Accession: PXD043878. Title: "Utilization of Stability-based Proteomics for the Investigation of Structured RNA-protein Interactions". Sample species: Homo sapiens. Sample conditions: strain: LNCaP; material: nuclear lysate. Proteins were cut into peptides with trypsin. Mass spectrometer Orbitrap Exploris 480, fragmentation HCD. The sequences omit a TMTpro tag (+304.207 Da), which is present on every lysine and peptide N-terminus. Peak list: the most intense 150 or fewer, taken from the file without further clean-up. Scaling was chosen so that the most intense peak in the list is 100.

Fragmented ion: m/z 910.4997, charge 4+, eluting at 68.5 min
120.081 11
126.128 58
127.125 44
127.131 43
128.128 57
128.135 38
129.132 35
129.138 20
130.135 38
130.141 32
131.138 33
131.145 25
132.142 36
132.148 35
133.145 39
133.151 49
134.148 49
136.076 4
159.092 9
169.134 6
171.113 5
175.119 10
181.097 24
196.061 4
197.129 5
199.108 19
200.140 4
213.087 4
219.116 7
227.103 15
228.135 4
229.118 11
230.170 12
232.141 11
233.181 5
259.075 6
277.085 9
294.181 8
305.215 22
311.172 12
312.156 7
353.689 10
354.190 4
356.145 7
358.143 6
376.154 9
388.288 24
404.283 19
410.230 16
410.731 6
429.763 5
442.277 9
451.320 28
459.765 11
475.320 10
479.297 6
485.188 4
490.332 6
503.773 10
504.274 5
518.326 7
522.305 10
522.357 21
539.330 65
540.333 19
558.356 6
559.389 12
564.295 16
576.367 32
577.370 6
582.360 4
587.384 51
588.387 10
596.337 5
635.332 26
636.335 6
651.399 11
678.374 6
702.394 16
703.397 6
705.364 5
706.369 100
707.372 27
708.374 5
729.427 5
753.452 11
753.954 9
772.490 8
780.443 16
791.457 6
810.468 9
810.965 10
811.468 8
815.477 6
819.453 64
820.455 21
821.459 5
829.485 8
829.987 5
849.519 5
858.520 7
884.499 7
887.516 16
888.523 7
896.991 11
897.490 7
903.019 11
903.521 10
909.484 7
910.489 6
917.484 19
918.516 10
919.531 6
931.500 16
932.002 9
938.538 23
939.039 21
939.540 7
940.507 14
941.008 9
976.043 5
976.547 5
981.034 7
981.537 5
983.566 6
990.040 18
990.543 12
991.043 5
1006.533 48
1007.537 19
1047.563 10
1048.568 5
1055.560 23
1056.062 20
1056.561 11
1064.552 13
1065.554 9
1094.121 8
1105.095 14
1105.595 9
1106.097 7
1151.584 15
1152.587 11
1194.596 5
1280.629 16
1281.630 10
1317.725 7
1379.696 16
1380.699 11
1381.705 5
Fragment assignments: 451.320: y1; 522.357: y2; 651.399: y3; 780.443: y4; 1006.533: y6; 503.773: y6^2+; 1317.725: y9; 404.283: b1; 475.320: b2; 576.367: b3; 772.490: b5; 887.516: b6; 753.452: b8^2+; 810.965: b9^2+; 896.991: b11^2+; 940.507: b12^2+; 990.040: b13^2+; 1055.560: b14^2+; 1105.095: b15^2+; 558.356: b3-18; 931.500: b12-18^2+; 981.034: b13-18^2+; 312.156: PVD internal; 356.145: PEE internal; 485.188: PEEE internal; 159.092: Imm-W; 305.215: intact tag; 126.128: reporter ion; 127.125: reporter ion; 127.131: reporter ion; 128.128: reporter ion; 128.135: reporter ion; 129.132: reporter ion; 129.138: reporter ion; 130.135: reporter ion; 130.141: reporter ion; 131.138: reporter ion; 131.145: reporter ion; 132.142: reporter ion; 132.148: reporter ion; 133.145: reporter ion; 133.151: reporter ion; 134.148: reporter ion; 504.274: y6^2+ isotope; 577.370: b3 isotope; 753.954: b8^2+ isotope; 811.468: b9^2+ isotope; 888.523: b6 isotope; 897.490: b11^2+ isotope; 932.002: b12-18^2+ isotope; 941.008: b12^2+ isotope; 981.537: b13-18^2+ isotope; 990.543: b13^2+ isotope; 991.043: b13^2+ 2nd isotope; 1007.537: y6 isotope; 1056.062: b14^2+ isotope; 1056.561: b14^2+ 2nd isotope; 1105.595: b15^2+ isotope; 1106.097: b15^2+ 2nd isotope
Suggested sequence: VATPVDWKDGDSVMVLPTIPEEEAK
Confidence in the match: very strong
PTMs: only the fixed ones | Error: -1.0 ppm | Share of listed intensity explained: 51% | Precursor neutral mass: 3637.970 Da | Order not shown by the fragments: P4-V5, W7-K8, G10-D11, P17-I19, P20-E21